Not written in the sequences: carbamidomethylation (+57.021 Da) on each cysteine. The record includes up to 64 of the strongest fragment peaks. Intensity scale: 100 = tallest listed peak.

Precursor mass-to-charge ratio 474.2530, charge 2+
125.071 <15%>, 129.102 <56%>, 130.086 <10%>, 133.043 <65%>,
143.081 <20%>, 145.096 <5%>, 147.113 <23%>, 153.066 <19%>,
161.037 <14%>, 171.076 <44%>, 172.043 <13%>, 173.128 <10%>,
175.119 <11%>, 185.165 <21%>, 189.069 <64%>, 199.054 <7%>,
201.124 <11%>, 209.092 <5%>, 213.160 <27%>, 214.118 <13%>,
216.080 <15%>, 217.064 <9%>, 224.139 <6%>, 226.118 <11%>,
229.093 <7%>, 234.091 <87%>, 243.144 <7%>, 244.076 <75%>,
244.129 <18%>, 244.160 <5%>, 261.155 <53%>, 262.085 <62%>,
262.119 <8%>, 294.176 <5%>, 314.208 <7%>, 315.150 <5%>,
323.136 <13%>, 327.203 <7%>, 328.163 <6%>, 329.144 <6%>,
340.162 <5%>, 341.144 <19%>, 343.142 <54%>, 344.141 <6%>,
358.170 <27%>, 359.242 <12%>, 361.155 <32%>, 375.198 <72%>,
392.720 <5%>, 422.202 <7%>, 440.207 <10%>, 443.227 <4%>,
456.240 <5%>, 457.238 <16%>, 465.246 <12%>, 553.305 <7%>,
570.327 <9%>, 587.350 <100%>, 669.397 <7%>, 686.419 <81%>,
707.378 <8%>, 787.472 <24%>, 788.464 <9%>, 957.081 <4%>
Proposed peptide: CTVIVNNK, probability 99%
Mods: only the fixed ones
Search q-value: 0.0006
From protein: Platelet endothelial cell adhesion molecule (PECAM1, P16284)
Species: Homo sapiens
Residues the ladder does not order: I4-V5
Peaks accounted for: y1 (147.113) | y2 (261.155) | y3 (375.198) | y5 (587.350) | y5^2 (294.176) | y6 (686.419) | y7 (787.472) | b2 (262.085) | b3 (361.155) | y1-H2O (129.102) | y1-NH3 (130.086) | y2-H2O (243.144) | y2-NH3 (244.129) | y3-NH3 (358.170) | y4-NH3 (457.238) | y5-NH3 (570.327) | y6-NH3 (669.397) | b2-H2O (244.076) | b3-H2O (343.142) | a1 (133.043) | a2 (234.091) | prec-H2O^2 (465.246) | int(TV-CO) (173.128) | int(VI-CO) (185.165) | int(TV) (201.124) | int(VI) (213.160) | int(VN) (214.118) | int(NN) (229.093) | int(TVI) (314.208) | int(IVN) (327.203) | int(VNN) (328.163)

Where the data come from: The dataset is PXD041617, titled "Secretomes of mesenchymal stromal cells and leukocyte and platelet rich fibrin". Derived from Homo sapiens. Recorded for this sample: material: L-PRF conditioned medium; extract: conditioned medium, 3 kDa ultrafiltration. Proteolytic enzyme: trypsin. Run on LTQ Orbitrap Elite, fragmented with HCD.